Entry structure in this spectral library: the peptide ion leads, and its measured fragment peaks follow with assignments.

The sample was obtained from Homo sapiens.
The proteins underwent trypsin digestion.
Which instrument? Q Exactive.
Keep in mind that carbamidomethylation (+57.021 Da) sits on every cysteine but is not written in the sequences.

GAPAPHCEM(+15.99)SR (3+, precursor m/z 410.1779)
129.07, 21.7 "b2" | 133.04, 5.6 "Imm-C(cam)"
141.10, 45.2 | 147.11, 2.8
158.09, 5.5 "y1-NH3" | 162.10, 4.4
166.06, 14.6 | 169.10, 16.6
173.13, 2.7 | 175.12, 11.9 "y1"
185.17, 52.1 | 188.11, 17.3
204.13, 1.8 | 207.12, 11.6
213.16, 8.6 | 235.12, 40.1
245.12, 2.1 "y2-NH3" | 262.15, 4.9 "y2"
268.13, 5.0 | 278.16, 1.5
282.12, 1.4 | 298.10, 2.3
317.63, 1.6 "y5-CH4SO 2+" | 332.64, 2.9
340.20, 2.3 | 346.16, 15.3 "b7 2+"
349.20, 11.6 | 349.63, 5.4 "y5 2+"
351.17, 8.2 | 367.49, 8.4 "y9 3+"
386.16, 63.9 "y6-CH4SO 2+" | 391.16, 13.7
398.20, 2.9 | 399.73, 7.1
402.22, 12.8 | 418.16, 100.0 "y6 2+"
423.15, 15.1 | 434.69, 67.2 "y7-CH4SO 2+"
457.68, 6.7 "y7-H2O 2+" | 461.21, 5.9
466.69, 85.3 "y7 2+" | 470.21, 11.7 "y8-CH4SO 2+"
474.23, 10.6 "y4-CH4SO" | 479.23, 5.9
502.21, 11.2 "y8 2+" | 526.26, 16.7
538.23, 11.0 "y4" | 544.27, 24.9
550.73, 3.8 "y9 2+" | 590.26, 15.7
608.27, 48.9 | 634.26, 54.0 "y5-CH4SO"
657.36, 9.6 | 697.40, 7.9
698.26, 43.3 "y5" | 721.35, 17.7
771.32, 14.8 "y6-CH4SO" | 835.32, 13.6 "y6"
868.37, 19.2 "y7-CH4SO" | 932.37, 8.0 "y7"
Estimated confidence: 0.99